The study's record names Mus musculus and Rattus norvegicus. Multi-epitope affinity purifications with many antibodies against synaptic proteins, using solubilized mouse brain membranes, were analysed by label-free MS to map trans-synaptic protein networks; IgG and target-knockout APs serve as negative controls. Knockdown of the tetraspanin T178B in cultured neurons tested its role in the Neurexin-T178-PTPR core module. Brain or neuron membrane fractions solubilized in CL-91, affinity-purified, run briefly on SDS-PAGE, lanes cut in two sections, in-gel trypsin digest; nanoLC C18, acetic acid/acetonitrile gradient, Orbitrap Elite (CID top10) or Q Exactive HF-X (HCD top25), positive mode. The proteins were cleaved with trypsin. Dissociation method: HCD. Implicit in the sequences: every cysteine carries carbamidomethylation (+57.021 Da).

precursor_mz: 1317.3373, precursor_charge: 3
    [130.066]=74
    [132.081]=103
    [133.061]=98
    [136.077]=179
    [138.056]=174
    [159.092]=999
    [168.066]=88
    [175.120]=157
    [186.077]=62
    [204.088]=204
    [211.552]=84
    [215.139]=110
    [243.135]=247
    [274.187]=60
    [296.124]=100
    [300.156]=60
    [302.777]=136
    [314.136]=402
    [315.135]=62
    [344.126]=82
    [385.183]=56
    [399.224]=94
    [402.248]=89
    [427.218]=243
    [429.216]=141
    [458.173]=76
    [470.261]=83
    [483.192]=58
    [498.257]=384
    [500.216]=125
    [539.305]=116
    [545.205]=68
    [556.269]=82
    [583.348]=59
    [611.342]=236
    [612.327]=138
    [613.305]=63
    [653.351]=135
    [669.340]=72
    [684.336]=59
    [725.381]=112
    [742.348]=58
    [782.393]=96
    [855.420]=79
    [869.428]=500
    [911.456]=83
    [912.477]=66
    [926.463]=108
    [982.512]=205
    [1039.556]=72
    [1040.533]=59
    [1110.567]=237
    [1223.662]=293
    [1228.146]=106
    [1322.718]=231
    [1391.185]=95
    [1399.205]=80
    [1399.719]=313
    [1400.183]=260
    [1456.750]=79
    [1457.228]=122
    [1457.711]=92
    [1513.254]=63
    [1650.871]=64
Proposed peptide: LEWPTDLAINPMDNSLYVLDNNVVLQISENHQVR (prob. 99%)
Modifications: none
Formula: C174H273N47O56S
Theoretical neutral mass: 3948.9680 Da
Precursor error: +5.6 ppm
Share of listed intensity explained: 65%
Bonds covered: 18 of 33
Measured neutral mass: 3948.990 Da
Residues whose order the peaks leave open: L1-E2, P4-D6, P11-V23
Annotation:
| m/z | ion |
|---|---|
| 175.120 | y1 |
| 274.187 | y2 |
| 402.248 | y3 |
| 539.305 | y4 |
| 653.351 | y5 |
| 782.393 | y6 |
| 869.428 | y7 |
| 982.512 | y8 |
| 1110.567 | y9 |
| 1223.662 | y10 |
| 612.327 | y10^2 |
| 1322.718 | y11 |
| 1399.205 | y24^2 |
| 243.135 | b2 |
| 429.216 | b3 |
| 742.348 | b6 |
| 855.420 | b7 |
| 926.463 | b8 |
| 1039.556 | b9 |
| 215.139 | a2 |
| 296.124 | internal PTD-18 |
| 300.156 | internal DLA |
| 314.136 | internal PTD |
| 344.126 | internal PMD |
| 427.218 | internal PTDL |
| 458.173 | internal NPMD |
| 498.257 | internal PTDLA |
| 500.216 | internal WPTD |
| 545.205 | internal PMDNS |
| 611.342 | internal PTDLAI |
| 136.077 | imm Y |
| 159.092 | imm W |